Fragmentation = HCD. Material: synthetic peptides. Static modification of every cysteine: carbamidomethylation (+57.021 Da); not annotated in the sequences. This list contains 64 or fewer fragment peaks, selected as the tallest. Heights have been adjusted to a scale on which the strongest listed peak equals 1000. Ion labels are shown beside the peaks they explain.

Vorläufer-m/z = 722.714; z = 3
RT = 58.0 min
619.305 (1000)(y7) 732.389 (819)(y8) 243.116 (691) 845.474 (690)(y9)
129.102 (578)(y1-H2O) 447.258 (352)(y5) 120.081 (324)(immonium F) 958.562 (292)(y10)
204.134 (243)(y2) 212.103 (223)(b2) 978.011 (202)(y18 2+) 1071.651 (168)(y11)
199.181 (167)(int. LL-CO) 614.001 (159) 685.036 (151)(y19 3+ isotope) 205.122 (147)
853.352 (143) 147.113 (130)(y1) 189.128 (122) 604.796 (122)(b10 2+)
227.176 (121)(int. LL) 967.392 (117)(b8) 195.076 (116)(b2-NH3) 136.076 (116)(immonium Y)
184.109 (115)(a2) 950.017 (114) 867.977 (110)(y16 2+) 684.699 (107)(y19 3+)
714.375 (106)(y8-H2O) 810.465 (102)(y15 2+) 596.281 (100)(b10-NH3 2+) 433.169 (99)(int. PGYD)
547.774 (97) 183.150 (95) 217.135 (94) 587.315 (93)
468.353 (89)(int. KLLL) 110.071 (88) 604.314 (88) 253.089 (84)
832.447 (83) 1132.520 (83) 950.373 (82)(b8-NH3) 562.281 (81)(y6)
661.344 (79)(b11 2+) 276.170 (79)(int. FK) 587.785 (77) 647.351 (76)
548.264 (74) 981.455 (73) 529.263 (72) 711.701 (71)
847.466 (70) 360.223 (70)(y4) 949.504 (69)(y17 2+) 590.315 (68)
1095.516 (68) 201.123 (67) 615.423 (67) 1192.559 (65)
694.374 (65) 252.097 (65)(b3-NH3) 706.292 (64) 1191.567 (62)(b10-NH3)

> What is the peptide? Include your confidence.
NPGYDCLFKLLLIGDSGVGK
Estimated confidence: very high
Next best: -